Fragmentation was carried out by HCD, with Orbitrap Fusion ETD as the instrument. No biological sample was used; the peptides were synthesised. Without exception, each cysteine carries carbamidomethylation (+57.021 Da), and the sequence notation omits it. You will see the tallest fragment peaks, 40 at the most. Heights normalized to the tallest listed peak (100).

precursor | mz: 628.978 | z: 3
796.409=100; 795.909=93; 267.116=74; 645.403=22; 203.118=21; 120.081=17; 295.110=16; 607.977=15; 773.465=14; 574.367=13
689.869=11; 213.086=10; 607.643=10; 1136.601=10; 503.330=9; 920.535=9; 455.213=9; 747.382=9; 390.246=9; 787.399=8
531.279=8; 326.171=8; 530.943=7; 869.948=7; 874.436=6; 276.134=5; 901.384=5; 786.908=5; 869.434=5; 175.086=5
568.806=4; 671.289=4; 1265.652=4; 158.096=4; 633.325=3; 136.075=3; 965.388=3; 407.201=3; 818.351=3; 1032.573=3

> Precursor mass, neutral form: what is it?
Evaluating 3 × (m/z − 1.00728) gives 1883.912 Da.

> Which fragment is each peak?
| m/z | ion |
|---|---|
| 390.246 | y_3 +SRK |
| 503.330 | y_4 +I |
| 574.367 | y_5 +A |
| 645.403 | y_6 +A |
| 773.465 | y_7 +Q |
| 920.535 | y_8 +F |
| 1136.601 | y_10 +SE |
| 568.806 | y_10(2+) |
| 1265.652 | y_11 +E |
| 633.325 | y_11(2+) |
| 689.869 | y_12(2+) +L |
| 747.382 | y_13(2+) +D |
| 795.909 | y_14(2+) +P |
| 530.943 | y_14(3+) |
| 869.434 | y_15(2+) +F |
| 295.110 | b_2 +M(ox)F |
| 965.388 | b_8 |
| 786.908 | y_14-H2O(2+) |
| 787.399 | y_14-NH3(2+) |
| 901.384 | b_8-CH4SO |
| 267.116 | a_2 |
| 607.643 | p-CH4SO(3+) |
| 213.086 | internal-PD |
| 276.134 | internal-FQ |
| 326.171 | internal-PDL |
| 455.213 | internal-PDLE |
| 671.289 | internal-PDLESE |
| 120.081 | Imm-F |
| 531.279 | y_14(3+) M+1 |
| 607.977 | p-CH4SO(3+) M+1 |
| 796.409 | y_14(2+) M+1 |
| 869.948 | y_15(2+) M+1 |

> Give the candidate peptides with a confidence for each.
M(ox)FPDLESEFQAAISRK - 99%